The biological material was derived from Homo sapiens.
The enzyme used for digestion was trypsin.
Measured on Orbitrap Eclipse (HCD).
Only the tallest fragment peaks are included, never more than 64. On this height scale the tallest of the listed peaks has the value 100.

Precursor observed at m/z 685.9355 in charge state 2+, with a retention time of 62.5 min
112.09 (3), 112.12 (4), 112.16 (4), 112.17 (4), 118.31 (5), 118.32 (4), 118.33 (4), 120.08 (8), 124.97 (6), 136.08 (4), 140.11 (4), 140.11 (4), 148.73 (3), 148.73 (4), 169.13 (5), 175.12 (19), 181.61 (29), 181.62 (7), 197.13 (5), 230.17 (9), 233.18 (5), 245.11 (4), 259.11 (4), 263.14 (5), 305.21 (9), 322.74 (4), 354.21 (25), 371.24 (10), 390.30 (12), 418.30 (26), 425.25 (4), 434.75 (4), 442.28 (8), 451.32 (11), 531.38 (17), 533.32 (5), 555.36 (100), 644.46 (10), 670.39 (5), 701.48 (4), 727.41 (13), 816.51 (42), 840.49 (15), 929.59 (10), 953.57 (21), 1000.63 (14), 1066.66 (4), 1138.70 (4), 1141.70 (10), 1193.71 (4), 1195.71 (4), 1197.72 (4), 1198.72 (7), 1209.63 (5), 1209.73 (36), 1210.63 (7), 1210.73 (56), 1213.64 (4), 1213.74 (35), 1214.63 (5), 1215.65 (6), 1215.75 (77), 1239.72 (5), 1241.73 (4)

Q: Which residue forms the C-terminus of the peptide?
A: R = arginine.

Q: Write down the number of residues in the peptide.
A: Its length is 10 residues.

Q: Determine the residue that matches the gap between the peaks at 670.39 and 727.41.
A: The gap amounts to 57.02; the matching residue is glycine (G) at residue mass 57.02.

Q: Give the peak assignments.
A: 175.12 [y1] | 371.24 [y3] | 442.28 [y4] | 555.36 [y5] | 670.39 [y6] | 727.41 [y7] | 840.49 [y8] | 953.57 [y9] | 418.30 [b1] | 531.38 [b2] | 644.46 [b3] | 701.48 [b4] | 816.51 [b5] | 929.59 [b6] | 1000.63 [b7] | 354.21 [y3-NH3] | 425.25 [y4-NH3] | 390.30 [a1] | 169.13 [internal PV-CO] | 197.13 [internal PV] | 112.09 [R-NH3 immonium] | 305.21 [cleaved tag]

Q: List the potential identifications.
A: [TMTpro]-LLLGDLAPVR (confident, 99%)

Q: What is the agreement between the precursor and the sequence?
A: theoretical_mz=685.9382; error=-3.9 ppm.